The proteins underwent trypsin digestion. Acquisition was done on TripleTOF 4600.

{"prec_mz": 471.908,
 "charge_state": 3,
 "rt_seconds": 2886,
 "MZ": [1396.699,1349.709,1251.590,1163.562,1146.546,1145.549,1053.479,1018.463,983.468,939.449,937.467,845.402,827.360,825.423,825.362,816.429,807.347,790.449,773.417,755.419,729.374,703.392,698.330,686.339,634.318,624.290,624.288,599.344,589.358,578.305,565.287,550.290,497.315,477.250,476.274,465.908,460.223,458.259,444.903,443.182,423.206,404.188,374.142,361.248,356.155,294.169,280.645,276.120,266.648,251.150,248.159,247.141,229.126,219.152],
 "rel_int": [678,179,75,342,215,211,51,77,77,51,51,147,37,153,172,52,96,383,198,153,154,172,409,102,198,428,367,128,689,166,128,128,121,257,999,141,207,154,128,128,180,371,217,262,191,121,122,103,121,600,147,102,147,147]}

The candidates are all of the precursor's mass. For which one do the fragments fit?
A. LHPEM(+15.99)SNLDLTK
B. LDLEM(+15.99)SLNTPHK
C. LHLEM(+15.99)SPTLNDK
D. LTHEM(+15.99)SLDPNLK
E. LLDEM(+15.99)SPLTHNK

Which one? A, LHPEM(+15.99)SNLDLTK.

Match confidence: almost certain
Annotation: y2 248.16, b2 251.15, b6(2+) 356.16, y3 361.25, internal PEM(+15.99) 374.14, y4-18 458.26, y8-18(2+) 460.22, precursor-18(3+) 465.91, y4 476.27, b4 477.25, y5 589.36, b5 624.29, y6 703.39, y7-17 773.42, b7-18 807.35, b7 825.36, y8 937.47, b9 1053.48, y10-18 1145.55, y10-17 1146.55, y10 1163.56